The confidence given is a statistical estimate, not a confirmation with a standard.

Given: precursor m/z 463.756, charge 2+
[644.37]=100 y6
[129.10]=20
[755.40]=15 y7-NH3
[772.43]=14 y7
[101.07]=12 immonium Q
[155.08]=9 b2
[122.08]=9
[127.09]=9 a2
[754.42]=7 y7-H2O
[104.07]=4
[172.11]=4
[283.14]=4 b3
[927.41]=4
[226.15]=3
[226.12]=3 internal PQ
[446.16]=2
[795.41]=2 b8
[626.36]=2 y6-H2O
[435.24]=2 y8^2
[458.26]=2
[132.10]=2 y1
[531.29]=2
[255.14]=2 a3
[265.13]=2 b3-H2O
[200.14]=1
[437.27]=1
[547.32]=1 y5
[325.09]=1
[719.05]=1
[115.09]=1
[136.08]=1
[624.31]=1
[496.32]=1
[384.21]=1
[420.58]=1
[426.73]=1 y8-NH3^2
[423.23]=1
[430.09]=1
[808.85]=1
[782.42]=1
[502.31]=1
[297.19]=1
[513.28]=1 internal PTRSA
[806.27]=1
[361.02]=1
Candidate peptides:
1. GPQPTRSAL | near certain, 99%
Matched intensity: 72%
Bond coverage: 5 of 8
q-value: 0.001
Species: Homo sapiens
Neutral mass: 925.497 Da
Order not shown by the fragments: T5-A8

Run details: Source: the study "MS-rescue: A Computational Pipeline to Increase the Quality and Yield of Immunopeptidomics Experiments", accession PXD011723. Taxon: Homo sapiens. No protease was used to prepare these peptides. Mass spectrometer used: Orbitrap Fusion Lumos.